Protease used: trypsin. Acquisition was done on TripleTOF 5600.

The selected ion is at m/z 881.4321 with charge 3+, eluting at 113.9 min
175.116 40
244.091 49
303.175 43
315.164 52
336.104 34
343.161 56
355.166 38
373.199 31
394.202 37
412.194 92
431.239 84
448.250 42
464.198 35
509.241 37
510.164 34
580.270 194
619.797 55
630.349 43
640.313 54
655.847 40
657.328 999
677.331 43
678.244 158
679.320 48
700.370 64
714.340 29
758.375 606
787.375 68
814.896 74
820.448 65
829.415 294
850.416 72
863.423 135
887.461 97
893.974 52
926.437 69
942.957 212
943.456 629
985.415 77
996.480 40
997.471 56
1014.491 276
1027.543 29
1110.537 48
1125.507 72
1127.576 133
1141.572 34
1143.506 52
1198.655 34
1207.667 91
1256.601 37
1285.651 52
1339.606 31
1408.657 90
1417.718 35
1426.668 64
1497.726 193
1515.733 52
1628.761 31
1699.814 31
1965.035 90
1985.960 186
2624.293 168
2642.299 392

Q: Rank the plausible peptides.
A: DAGVS[+79.9663]PAPPIGTLTSALANATPEQQR 0.99

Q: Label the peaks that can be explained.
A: 175.12 y1 | 244.09 b3 | 303.18 y2 | 315.16 a4 | 343.16 b4 | 431.24 y3 | 509.24 b6-H3PO4 | 510.16 b5 | 580.27 b7-H3PO4 | 640.31 y5-NH3 | 657.33 y5 | 677.33 b8-H3PO4 | 678.24 b7 | 758.38 y6 | 829.42 y7 | 887.46 b10-H3PO4 | 926.44 y8-NH3 | 943.46 y8 | 996.48 y9-H2O | 997.47 y9-NH3 | 1014.49 y9 | 1110.54 y10-NH3 | 1125.51 b12-H2O | 1127.58 y10 | 1141.57 y22-H2O²⁺ | 1143.51 b12 | 1256.60 b13 | 1285.65 y12 | 1339.61 b14-H2O | 1417.72 b16-H3PO4 | 1426.67 b15-H2O | 1497.73 b16-H2O | 1515.73 b16 | 1628.76 b17 | 1699.81 b18 | 1965.04 y19 | 1985.96 b21

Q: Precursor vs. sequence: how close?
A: Calculated m/z 881.4322 implies an error of -0.2 ppm.

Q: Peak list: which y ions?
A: y1, y2, y3, y5, y6, y7, y8, y9, y10, y12 and y19.

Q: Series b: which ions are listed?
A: b3, b4, b5, b7, b12, b13, b16, b17, b18 and b21.